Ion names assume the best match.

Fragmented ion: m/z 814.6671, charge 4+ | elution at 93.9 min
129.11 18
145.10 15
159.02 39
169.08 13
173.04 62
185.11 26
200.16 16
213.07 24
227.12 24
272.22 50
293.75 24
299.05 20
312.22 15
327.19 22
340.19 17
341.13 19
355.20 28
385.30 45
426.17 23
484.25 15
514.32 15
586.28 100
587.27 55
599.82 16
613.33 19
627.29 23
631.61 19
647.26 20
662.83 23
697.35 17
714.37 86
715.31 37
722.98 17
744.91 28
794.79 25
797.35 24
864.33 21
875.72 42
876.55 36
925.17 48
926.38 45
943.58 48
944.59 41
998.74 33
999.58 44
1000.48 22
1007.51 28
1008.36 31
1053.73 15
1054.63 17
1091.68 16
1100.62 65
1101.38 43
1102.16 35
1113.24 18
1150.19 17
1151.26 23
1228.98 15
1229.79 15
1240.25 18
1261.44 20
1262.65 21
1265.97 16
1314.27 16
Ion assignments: y6 = 647.26 | y12 = 1261.44 | y14(2+) +QV = 744.91 | y15(2+) +V = 794.79 | y18(2+) +GLQ = 943.58 | y19(2+) +Q = 1007.51 | y20(2+) +W = 1100.62 | y21(2+) +V = 1150.19 | y23(2+) +SA = 1228.98 | y26(3+) +FPA = 925.17 | b2 +TA = 173.04 | b3 +V = 272.22 | b4 +L = 385.30 | b5 +V = 484.25 | y1-H2O = 129.11 | y20-H2O(2+) = 1091.68 | b6-H2O = 613.33 | a2 = 145.10 | y12(2+) or b6 = 631.61 | b17-H2O(2+) or y25(3+) = 875.72 | imm W = 159.02
ID: TAVLVFPASAVWQGLQVQVGCHSDDLGSKDK (99%)
Chemical formula: C144H227N39O45S
Calculated mass: 3254.6394 Da
Precursor error: -0.0 ppm
Matched intensity: 35%
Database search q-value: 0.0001
Protein: TRPM8 channel-associated factor homolog (LOC108711268, A0A1L8GZZ1)
Protein positions: 540-570
Species: Xenopus laevis
Measured neutral mass: 3254.639 Da
Residues whose order the peaks leave open: T1-A2, F6-A8, S9-A10, G14-Q16, Q18-V19, G20-D25, L26-K31

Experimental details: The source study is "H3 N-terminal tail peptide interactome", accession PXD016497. The biological material was derived from Xenopus laevis. The digestion used trypsin. Spectra were recorded on Orbitrap Fusion using HCD fragmentation. MS2 resolution: low (0.5 m/z tolerance).